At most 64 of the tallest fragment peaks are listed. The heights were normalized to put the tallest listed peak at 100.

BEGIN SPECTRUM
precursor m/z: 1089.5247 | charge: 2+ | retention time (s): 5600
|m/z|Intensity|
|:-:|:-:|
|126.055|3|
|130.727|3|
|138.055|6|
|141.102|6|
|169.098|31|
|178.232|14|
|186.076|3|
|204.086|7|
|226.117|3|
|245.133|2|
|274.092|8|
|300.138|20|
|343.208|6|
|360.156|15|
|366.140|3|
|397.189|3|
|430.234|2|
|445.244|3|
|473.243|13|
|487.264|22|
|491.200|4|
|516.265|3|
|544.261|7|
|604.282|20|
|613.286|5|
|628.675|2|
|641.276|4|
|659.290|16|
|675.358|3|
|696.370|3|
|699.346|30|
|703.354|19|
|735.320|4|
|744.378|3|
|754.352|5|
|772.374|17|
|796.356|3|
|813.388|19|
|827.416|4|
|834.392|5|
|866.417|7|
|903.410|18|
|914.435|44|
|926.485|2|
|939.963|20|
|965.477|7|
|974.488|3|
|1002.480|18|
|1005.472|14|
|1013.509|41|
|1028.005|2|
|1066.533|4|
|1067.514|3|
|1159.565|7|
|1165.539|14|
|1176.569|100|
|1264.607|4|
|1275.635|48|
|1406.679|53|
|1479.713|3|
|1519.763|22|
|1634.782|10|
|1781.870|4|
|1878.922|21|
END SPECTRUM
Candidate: PAMPFDLMVYVTNPDGSPAR - confident
PTMs: none; Chemical formula: C97H148N24O29S2; Calculated mass: 2177.0285 Da; Explained intensity: 86%; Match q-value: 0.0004; Protein match: Complement C3 (C3, Q2UVX4); Protein's organism: Bos taurus; Stretches of unproven order: P1-A2, P14-D15, G16-S17, P18-R20
Fragment assignments: {"343.208": "y3", "487.264": "y5", "699.346": "y7", "813.388": "y8", "914.435": "y9", "1013.509": "y10", "1176.569": "y11", "1275.635": "y12", "1406.679": "y13", "1519.763": "y14", "1634.782": "y15", "1781.870": "y16", "1878.922": "y17", "939.963": "y17++", "1005.472": "y18++", "169.098": "b2", "300.138": "b3", "397.189": "b4", "544.261": "b5", "659.290": "b6", "772.374": "b7", "903.410": "b8", "1002.480": "b9", "1165.539": "b10", "1264.607": "b11", "1479.713": "b13", "796.356": "y8-NH3", "641.276": "b6-H2O", "754.352": "b7-H2O", "141.102": "a2", "516.265": "a5", "744.378": "a7", "974.488": "a9", "245.133": "int LM", "360.156": "int PFD", "473.243": "int PFDL", "491.200": "int MPFD", "604.282": "int PFDLM", "703.354": "int PFDLMV"}

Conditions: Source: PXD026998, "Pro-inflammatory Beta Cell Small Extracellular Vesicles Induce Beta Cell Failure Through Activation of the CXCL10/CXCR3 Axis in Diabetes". The sample derives from Mus musculus. Experimental condition: strain: MIN6; material: small extracellular vesicles from beta cells. The peptides come from proteins digested with trypsin. Run on Orbitrap Fusion Lumos, fragmented with HCD.